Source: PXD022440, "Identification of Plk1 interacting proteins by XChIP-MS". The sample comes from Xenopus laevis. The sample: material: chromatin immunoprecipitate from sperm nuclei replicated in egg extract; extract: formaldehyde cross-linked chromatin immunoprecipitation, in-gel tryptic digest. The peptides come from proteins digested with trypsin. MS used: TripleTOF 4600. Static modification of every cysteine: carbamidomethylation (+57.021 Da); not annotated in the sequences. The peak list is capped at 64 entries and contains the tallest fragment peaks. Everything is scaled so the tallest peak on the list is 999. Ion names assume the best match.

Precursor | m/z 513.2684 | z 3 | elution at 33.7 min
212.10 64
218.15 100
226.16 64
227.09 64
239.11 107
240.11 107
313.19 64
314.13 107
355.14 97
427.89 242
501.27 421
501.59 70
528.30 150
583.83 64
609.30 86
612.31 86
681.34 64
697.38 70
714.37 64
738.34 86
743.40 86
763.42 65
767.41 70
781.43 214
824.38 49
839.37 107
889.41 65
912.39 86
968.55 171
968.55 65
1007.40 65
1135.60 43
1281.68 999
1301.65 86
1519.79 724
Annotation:
218.15 y2
226.16 PK internal
239.11 b2-H2O
313.19 SPK internal
501.27 y5
528.30 y10++
612.31 y6-H2O
743.40 y7
968.55 y9
1281.68 y12
Putative peptide: QQPESPKLEPGEAK - 90%
Molecular formula: C66H108N18O24
Calculated mass: 1536.7784 Da
Intensity explained: 44%
Bond coverage: 6 of 13
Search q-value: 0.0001
Precursor neutral mass: 1536.783 Da
Order not shown by the fragments: P3-E4, P6-K7, L8-E9, P10-E12, A13-K14